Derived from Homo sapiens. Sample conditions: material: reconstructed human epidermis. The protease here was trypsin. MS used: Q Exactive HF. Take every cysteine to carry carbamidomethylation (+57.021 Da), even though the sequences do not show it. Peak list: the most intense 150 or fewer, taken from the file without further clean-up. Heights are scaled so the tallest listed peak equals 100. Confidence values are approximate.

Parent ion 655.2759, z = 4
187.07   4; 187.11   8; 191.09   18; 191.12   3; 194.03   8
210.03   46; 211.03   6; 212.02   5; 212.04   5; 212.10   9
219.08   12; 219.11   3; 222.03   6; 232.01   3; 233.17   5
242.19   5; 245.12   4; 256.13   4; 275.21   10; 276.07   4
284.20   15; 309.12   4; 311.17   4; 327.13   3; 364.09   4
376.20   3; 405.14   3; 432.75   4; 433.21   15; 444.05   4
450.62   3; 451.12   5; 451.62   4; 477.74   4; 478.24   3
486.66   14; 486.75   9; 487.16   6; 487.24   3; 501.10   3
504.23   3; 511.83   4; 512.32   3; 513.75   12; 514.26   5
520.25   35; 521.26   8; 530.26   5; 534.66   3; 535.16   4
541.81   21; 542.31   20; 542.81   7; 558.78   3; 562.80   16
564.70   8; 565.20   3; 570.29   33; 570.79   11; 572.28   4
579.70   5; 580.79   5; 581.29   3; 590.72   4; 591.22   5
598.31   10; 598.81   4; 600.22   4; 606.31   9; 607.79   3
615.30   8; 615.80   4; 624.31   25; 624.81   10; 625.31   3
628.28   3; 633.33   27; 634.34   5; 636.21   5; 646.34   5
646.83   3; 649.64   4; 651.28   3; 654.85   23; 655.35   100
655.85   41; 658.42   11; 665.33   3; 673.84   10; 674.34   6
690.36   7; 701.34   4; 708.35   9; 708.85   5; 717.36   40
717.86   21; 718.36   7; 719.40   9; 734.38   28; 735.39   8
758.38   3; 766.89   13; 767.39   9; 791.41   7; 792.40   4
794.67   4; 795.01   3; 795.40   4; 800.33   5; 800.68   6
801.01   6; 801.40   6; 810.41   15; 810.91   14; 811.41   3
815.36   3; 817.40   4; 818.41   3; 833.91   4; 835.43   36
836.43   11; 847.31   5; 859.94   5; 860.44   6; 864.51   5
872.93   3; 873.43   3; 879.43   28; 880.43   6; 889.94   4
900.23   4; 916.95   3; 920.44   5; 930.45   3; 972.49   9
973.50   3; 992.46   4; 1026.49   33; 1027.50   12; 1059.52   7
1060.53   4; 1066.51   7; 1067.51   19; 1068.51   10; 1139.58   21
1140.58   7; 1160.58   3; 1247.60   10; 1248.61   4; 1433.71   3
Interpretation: none found